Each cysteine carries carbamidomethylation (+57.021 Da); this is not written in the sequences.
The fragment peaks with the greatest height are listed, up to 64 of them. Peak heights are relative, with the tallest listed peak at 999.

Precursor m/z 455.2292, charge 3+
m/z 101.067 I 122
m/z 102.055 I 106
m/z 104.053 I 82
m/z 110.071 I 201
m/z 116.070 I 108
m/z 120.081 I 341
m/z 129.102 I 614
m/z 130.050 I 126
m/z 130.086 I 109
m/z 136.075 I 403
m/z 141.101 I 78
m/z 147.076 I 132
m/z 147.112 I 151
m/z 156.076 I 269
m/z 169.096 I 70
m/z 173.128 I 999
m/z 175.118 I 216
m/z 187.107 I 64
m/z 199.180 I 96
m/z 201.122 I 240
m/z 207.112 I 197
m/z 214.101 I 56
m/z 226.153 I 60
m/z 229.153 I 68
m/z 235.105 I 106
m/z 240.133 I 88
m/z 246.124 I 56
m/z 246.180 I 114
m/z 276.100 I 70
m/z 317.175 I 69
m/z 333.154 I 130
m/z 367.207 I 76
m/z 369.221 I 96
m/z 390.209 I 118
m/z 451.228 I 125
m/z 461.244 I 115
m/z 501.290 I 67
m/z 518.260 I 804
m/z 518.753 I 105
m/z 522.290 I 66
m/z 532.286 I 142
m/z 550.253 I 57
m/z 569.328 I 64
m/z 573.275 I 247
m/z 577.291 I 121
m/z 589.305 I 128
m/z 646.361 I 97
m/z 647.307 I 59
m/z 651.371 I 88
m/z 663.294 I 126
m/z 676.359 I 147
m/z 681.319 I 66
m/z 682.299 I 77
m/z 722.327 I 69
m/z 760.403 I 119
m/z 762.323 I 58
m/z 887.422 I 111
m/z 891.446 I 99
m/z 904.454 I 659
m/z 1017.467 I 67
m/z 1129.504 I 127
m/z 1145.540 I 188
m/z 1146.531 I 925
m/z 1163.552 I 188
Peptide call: SLQMGSNKGASQR - 0.99
Mods: none; Theoretical neutral mass: 1362.6674 Da; Error: -1.2 ppm; Share of listed intensity explained: 46%; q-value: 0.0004; Taxon: Mus musculus
Assignments:
m/z 175.118: y1 +R
m/z 390.209: y3 +SQ
m/z 461.244: y4 +A
m/z 518.260: y5 +G
m/z 646.361: y6 +K
m/z 760.403: y7 +N
m/z 904.454: y9 +GS
m/z 1163.552: y11 +QM
m/z 201.122: b2 +SL
m/z 887.422: y9-NH3
m/z 1145.540: y11-H2O
m/z 1146.531: y11-NH3
m/z 573.275: y11-H2O 2+
m/z 173.128: a2
m/z 276.100: internal-MGS
m/z 104.053: Imm-M

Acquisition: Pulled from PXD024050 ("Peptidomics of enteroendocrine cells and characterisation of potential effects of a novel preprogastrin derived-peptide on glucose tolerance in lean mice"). Derived from Mus musculus. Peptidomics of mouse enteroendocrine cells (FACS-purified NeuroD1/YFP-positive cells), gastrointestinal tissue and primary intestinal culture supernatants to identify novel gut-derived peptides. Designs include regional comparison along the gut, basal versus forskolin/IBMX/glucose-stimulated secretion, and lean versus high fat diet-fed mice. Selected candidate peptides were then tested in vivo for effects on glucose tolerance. The analysis was done without digesting the sample with a protease. The experiment used Q Exactive as its mass spectrometer.